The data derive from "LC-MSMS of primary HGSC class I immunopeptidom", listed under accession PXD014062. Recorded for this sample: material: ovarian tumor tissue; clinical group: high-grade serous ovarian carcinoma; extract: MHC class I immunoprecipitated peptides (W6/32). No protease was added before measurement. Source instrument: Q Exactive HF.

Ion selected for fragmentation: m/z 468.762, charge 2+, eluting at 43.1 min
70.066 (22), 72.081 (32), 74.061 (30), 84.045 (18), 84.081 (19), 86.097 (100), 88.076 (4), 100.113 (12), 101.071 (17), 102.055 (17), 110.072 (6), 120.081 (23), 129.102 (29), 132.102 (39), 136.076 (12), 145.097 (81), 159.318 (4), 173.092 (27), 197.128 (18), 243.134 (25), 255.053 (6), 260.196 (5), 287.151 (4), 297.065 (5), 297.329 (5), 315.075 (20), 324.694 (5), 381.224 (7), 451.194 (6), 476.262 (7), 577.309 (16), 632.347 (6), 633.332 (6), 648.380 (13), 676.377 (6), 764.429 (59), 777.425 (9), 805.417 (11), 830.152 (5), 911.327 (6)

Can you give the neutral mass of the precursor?
(m/z − 1.00728) × 2 = 935.509 Da.

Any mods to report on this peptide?
Modifications to report: none.

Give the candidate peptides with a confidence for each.
  TAFRTVEI (99%)

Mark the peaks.
86.097,imm(L/I)
145.097,a2
764.429,y6
132.102,y1
72.081,imm(V)
74.061,a1
173.092,b2
243.134,y2-H2O
120.081,imm(F)
84.045,imm(E-H2O)
102.055,imm(E)
577.309,b5
648.380,a6
805.417,b7
777.425,a7
476.262,b4
676.377,b6

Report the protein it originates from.
H(+)/Cl(-) exchange transporter 7 (CLCN7, P51798), residues 117 to 124.

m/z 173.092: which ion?
Peak at m/z 173.092, assigned b2: the first 2 residues (TA), charge 1+.